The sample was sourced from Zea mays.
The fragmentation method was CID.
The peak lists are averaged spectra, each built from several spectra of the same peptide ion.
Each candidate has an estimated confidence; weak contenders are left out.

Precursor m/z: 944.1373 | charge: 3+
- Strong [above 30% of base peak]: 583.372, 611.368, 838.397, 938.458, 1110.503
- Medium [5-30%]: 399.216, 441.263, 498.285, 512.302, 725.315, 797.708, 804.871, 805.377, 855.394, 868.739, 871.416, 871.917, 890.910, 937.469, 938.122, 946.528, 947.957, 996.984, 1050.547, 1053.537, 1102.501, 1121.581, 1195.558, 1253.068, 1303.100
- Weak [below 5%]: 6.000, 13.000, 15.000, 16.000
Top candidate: LLVDGIPHEDHMNHTALVLTC[Carbamidomethyl]TSTR [90%]
Mods: carbamidomethylation on C21; Monoisotopic mass: 2829.3902 Da; Share of listed intensity explained: 83%; Bond coverage: 12 of 24; Order taken from the database: P7-D10, H11-H14, T20-R25
Annotation:
b4: 441.263
b5: 498.285
a6: 583.372
b6: 611.368
y6: 725.315
b14^2: 804.871
b14^2 13C: 805.377
y7: 838.397
b15^2: 855.394
y23^3: 868.739
y15^2: 871.416
y15^2 13C: 871.917
b16^2: 890.910
y8: 937.469
prec-H2O^3: 938.122
prec-NH3^3: 938.458
b18^2: 996.984
y9: 1050.547
b19^2: 1053.537
y19^2: 1110.503
y10: 1121.581
y21^2: 1195.558
y22^2: 1253.068